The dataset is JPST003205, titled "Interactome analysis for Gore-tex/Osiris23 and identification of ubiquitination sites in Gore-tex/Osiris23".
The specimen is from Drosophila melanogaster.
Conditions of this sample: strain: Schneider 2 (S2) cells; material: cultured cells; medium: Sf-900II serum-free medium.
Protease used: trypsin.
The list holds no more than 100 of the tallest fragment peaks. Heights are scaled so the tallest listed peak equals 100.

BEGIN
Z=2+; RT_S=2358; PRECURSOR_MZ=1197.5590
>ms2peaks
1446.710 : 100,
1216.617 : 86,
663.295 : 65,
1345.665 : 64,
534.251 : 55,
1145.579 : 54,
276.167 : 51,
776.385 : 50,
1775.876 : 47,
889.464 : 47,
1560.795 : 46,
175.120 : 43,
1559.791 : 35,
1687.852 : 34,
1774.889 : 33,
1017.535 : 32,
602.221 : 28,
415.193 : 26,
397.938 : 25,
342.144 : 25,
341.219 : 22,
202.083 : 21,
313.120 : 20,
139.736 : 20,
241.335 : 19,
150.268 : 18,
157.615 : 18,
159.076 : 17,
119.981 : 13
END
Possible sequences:
1. SASNMESQLTEAQQLLEEETR [firm, 99%]
Theoretical neutral mass: 2393.1016 Da; Error: +0.8 ppm; Explained intensity: 80%; Cleavages seen: 15 of 20; Measured neutral mass: 2393.103 Da; Order taken from the database: S1-A2, S3-E6
Labelled peaks: 1446.710 is y12 | 1216.617 is y10 | 663.295 is y5 | 1345.665 is y11 | 534.251 is y4 | 1145.579 is y9 | 276.167 is y2 | 776.385 is y6 | 889.464 is y7 | 1560.795 is y13 M+1 | 175.120 is y1 | 1559.791 is y13 | 1687.852 is y14 | 1774.889 is y15 | 1017.535 is y8 | 602.221 is b6-H2O | 342.144 is b4-H2O | 202.083 is internal SN | 159.076 is b2